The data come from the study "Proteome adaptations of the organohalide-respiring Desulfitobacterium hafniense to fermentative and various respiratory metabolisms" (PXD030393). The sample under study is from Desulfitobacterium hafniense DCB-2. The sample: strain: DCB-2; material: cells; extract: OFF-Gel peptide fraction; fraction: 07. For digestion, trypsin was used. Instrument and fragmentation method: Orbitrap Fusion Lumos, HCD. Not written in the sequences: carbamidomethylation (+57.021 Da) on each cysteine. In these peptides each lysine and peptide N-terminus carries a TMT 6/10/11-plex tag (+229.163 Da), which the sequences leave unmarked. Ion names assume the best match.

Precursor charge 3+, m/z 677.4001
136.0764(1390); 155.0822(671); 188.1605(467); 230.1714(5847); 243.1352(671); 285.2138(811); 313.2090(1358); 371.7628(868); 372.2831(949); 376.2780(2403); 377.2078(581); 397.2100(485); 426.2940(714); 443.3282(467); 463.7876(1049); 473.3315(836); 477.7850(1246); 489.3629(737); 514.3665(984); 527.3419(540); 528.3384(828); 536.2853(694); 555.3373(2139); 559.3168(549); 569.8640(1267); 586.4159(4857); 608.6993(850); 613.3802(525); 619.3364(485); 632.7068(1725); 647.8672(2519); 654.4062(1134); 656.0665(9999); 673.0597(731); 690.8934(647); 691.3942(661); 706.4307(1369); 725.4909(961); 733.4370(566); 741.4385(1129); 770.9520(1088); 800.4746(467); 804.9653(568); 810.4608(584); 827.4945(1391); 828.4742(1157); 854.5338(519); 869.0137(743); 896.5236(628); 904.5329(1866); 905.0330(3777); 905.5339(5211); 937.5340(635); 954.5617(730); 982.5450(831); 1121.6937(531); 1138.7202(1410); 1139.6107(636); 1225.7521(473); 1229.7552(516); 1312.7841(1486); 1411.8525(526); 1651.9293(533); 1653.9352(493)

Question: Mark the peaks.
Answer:
376.28  y1 +K
489.36  y2 +L
586.42  y3 +P
371.76  y4++ +R
1138.72  y8
569.86  y8++
1225.75  y9 +S
613.38  y9++
1312.78  y10 +S
1411.85  y11 +V
706.43  y11++
770.95  y12++ +E
827.49  y13++ +L
377.21  b1 +M(ox)
619.34  b3 +LE
725.49  y4-NH3
854.53  y5-NH3
1121.69  y8-NH3
426.29  b2-CH4SO
555.34  b3-CH4SO
654.41  b4-CH4SO
741.44  b5-CH4SO
828.47  b6-CH4SO
982.55  b8-CH4SO
656.07  precursor-CH4SO+++
397.21  internal PGLE
230.17  tag ion

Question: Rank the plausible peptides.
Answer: M(ox)LEVSSPGLERPLK [99%]

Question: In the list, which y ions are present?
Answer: y1, y2, y3, y4, y8, y9, y10, y11, y12 and y13.

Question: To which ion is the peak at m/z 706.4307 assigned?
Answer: At m/z 706.4307: y11++, corresponding to the last 11 residues (VSSPGLERPLK), charge 2+.

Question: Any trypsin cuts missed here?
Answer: Count: 0.

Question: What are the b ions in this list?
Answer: b1 and b3.